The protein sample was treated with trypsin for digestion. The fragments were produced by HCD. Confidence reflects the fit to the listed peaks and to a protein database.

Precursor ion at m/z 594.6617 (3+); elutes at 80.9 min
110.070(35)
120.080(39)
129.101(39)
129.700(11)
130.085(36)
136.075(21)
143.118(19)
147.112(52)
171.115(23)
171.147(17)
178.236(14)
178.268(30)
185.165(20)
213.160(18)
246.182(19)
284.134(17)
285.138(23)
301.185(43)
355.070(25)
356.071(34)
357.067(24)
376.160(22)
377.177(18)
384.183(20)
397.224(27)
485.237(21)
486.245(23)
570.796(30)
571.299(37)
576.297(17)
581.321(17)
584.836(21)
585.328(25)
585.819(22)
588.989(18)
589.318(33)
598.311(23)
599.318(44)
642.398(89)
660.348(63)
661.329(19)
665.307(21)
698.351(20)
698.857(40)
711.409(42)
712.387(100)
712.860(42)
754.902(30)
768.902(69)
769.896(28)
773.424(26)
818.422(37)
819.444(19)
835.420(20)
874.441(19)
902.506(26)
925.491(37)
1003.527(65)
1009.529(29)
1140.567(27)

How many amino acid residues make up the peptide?
15 residues.

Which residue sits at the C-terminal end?
Lysine, written K.

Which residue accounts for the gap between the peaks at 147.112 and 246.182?
Subtraction gives 99.070, which matches the residue mass of valine (V) (99.068).

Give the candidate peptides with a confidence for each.
RPTYAALTEHPWLVK, 0.99

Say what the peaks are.
y5 = 642.398 | b13++ = 768.902 | b9 = 1003.527 | b6 = 660.348 | y1 = 147.112 | y1-H2O = 129.101 | b14++ = 818.422 | b5-H2O = 571.299 | y1-NH3 = 130.085 | immonium H = 110.070 | b5 = 589.318 | b10++ = 570.796 | y8 = 1009.529 | PWL internal = 397.224 | b10 = 1140.567 | b7 = 773.424 | immonium Y = 136.075 | y2 = 246.182 | p-NH3+++ = 588.989

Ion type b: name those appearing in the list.
b5, b6, b7, b9, b10, b13 and b14.

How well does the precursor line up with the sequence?
Expected m/z 594.6614; deviation +0.5 ppm.